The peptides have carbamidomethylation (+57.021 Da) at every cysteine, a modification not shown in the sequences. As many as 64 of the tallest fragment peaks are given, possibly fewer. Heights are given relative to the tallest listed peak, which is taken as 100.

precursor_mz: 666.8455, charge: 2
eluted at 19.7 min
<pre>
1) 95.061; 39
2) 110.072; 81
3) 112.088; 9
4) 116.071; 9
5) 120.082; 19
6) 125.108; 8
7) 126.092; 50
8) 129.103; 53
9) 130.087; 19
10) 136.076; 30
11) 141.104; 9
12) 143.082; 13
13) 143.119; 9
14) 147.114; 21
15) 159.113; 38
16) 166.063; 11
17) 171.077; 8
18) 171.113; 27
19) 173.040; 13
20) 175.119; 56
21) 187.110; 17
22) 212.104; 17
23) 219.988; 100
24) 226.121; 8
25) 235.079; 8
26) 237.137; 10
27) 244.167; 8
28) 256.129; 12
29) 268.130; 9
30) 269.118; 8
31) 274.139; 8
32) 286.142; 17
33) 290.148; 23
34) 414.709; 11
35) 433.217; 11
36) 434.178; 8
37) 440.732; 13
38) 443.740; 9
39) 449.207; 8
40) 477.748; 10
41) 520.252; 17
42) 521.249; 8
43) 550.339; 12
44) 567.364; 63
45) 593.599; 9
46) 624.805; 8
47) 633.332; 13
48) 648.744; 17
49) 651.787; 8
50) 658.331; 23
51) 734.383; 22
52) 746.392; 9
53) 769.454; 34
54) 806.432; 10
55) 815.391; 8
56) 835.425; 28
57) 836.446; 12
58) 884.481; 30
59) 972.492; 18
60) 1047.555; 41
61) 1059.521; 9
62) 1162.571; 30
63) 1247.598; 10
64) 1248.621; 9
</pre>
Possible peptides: {"[+42.0106]-KDYDTTPPVVR": "good"}
Modifications: acetylation on the N-terminus
Chemical formula: C59H93N15O20
Mass error: +3.2 ppm
Bond coverage: 6 of 10
Order taken from the database: P7-V10
Peak annotations:
567.364 → y5
175.119 → y1
1047.555 → y9
769.454 → y7
1162.571 → y10
136.076 → Imm-Y
884.481 → y8
171.113 → b1
658.331 → prec-NH3 2+
286.142 → b2
550.339 → y5-NH3
112.088 → Imm-R-NH3
268.130 → b2-H2O
143.119 → a1
449.207 → b3
521.249 → b9-H2O 2+
269.118 → b2-NH3

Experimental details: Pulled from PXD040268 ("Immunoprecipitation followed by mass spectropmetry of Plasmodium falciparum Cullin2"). Taxon: Plasmodium falciparum 3D7. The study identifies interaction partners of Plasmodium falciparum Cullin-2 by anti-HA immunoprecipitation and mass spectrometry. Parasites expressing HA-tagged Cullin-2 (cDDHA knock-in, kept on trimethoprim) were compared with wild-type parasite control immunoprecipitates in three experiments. Conditions of this sample: material: asexual blood-stage parasites (saponin-isolated); genotype: PfCullin-2-cDDHA knock-in (HA-tagged); treatment: bait PfCullin-2-HA; extract: anti-HA immunoprecipitate. Proteolysis: trypsin. For these measurements the instrument was Q Exactive HF and fragmentation was done by HCD.